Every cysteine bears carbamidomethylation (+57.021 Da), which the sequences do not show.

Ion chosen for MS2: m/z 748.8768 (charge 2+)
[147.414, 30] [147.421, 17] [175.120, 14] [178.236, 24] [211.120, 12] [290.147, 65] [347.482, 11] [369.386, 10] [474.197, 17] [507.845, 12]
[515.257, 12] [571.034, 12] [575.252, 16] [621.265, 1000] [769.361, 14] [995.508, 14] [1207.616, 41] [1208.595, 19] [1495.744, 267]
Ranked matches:
#1 ARPNTNDLLPDDR (90%)
Modified residues: none; Elemental formula: C61H101N21O23; Calculated monoisotopic mass: 1495.7379 Da; Observed mass: 1495.739 Da
Peak identities:
[147.414, 30][unknown] [147.421, 17][unknown] [175.120, 14][y1] [178.236, 24][unknown] [211.120, 12][b2-17] [290.147, 65][y2] [347.482, 11][unknown] [369.386, 10][unknown] [474.197, 17][unknown] [507.845, 12][unknown]
[515.257, 12][unknown] [571.034, 12][unknown] [575.252, 16][unknown] [621.265, 1000][unknown] [769.361, 14][b7] [995.508, 14][unknown] [1207.616, 41][b11] [1208.595, 19][unknown] [1495.744, 267][unknown]

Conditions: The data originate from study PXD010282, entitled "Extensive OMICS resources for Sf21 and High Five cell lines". The study covers Spodoptera frugiperda and Trichoplusia ni. Sample conditions: strain: High Five; material: cells; extract: tryptic peptides, high pH reversed-phase prefractionated; method: MaxQuant Andromeda peak list, HCD FTMS. enzyme=trypsin. The software merged each recognised isotope cluster into one peak at charge 1.